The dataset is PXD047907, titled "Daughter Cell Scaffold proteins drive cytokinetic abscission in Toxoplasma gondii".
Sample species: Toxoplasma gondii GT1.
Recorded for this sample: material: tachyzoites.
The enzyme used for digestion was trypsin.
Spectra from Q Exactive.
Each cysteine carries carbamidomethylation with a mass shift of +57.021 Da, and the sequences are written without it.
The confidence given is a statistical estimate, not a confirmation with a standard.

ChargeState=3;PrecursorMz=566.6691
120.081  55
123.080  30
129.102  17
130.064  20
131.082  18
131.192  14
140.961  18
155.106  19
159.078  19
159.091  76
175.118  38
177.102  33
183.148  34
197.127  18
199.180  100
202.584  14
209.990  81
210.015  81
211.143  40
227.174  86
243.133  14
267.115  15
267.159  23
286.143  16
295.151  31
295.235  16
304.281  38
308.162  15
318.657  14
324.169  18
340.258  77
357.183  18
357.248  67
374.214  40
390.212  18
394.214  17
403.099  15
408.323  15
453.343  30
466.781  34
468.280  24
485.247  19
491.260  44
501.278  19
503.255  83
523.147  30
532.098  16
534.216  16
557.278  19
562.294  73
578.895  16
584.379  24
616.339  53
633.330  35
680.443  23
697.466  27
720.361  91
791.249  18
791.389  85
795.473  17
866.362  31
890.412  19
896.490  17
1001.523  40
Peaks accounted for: y1 (175.12), y3 (390.21), y4 (491.26), y5 (562.29), y6 (633.33), y7 (720.36), y8 (791.39), y10 (1001.52), y10++ (501.28), b2 (227.17), b3 (340.26), b4 (453.34), b6 (697.47), y6-H2O++ (308.16), a2 (199.18)
Putative peptide: LLLLLMPLASAATQSR (99%)
Modifications: none; Elemental formula: C76H136N20O21S; Calculated monoisotopic mass: 1696.9910 Da; Mass error: -3.2 ppm; Matched intensity: 36%; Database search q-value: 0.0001; Measured neutral mass: 1696.985 Da; Residues whose order the peaks leave open: L5-M6, P7-L8, Q14-S15